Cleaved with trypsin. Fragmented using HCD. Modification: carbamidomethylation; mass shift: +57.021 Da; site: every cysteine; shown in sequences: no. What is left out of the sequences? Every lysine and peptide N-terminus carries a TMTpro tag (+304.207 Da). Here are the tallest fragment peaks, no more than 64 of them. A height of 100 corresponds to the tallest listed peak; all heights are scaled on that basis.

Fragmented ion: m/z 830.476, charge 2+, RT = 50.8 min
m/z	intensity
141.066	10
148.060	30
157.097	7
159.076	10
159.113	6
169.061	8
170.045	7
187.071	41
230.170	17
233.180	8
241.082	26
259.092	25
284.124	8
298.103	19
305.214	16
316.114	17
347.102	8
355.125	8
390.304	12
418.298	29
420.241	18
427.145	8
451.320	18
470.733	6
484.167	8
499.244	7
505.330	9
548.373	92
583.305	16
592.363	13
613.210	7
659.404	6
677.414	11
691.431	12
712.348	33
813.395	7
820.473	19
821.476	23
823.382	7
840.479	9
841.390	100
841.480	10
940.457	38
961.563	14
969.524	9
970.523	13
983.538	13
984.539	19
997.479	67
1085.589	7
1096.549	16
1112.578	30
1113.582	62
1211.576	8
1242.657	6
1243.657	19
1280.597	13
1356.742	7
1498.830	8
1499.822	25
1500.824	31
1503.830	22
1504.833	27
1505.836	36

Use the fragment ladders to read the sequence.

The precursor at m/z 830.476 with charge 2+ has a neutral mass of 1658.937 Da.

Stepping through the y ions from the C-terminus, beginning from water plus a proton (19.018):
y1 451.320: +432.302 = K(+304.21)
y2 548.373: +97.053 = P
y3 677.414: +129.041 = E
y4 840.479: +163.065 = Y
y5 969.524: +129.045 = E
y ion 1242.657: +273.133 = possibly C(+57.02) + L/I (order not shown)
Remainder from the last y ion to MH+: 417.29 = L/I with the terminal +304.21

From a start of one proton (1.007), the b ions read from the N-terminal end:
b1 418.298: +417.291 = L/I with the terminal +304.21
b2 505.330: +87.032 = S
b3 592.363: +87.033 = S
b4 691.431: +99.068 = V
b5 820.473: +129.042 = E
b6 983.538: +163.065 = Y
b7 1112.578: +129.040 = E
MH+ less water exceeds the last b ion by 529.36, corresponding to possibly K(+304.21) + P (order not shown)

For the matched peptide, LSSVEYEPK, the calculated mass is 1658.938 Da. The ladders do not distinguish L from I.

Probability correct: 99%
Peak annotations: y1 at 451.320, y2 at 548.373, y3 at 677.414, y4 at 840.479, y5 at 969.524, y8 at 1242.657, b1 at 418.298, b2 at 505.330, b3 at 592.363, b4 at 691.431, b5 at 820.473, b6 at 983.538, b7 at 1112.578, y3-18 at 659.404, a1 at 390.304, precursor-18^2 at 821.476, intact tag at 305.214